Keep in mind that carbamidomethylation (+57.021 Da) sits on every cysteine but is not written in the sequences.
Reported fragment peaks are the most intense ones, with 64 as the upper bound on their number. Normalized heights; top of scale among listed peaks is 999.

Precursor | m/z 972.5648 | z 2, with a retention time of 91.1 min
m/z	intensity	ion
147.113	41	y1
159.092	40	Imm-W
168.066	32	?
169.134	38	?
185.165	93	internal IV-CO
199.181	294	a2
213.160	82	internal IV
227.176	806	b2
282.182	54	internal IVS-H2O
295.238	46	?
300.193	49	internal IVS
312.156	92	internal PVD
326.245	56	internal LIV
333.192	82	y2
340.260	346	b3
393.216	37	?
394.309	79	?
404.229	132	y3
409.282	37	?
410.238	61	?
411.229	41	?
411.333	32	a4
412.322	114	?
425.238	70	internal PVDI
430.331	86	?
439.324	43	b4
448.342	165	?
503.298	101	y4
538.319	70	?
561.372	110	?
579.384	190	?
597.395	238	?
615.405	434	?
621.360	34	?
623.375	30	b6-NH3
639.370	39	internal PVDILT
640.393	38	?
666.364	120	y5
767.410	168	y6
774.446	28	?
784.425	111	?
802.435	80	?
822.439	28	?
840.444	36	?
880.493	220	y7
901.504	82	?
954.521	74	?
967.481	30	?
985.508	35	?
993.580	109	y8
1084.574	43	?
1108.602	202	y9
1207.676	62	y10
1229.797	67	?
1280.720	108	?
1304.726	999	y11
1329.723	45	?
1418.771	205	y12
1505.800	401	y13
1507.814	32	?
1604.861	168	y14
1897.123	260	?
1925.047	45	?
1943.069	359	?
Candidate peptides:
#1 LLIVSNPVDILTYVAWK: probable, 95%
Chemical formula: C94H150N20O24; Monoisotopic mass: 1943.1132 Da; Precursor error: +1.0 ppm; Intensity explained: 61%; Bond coverage: 15 of 16

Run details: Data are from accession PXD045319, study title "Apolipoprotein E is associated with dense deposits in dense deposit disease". The biological source of the sample is Homo sapiens. Sample details: material: laser-microdissected glomeruli (FFPE kidney biopsy); clinical group: C3 glomerulonephritis. Cleaved with trypsin.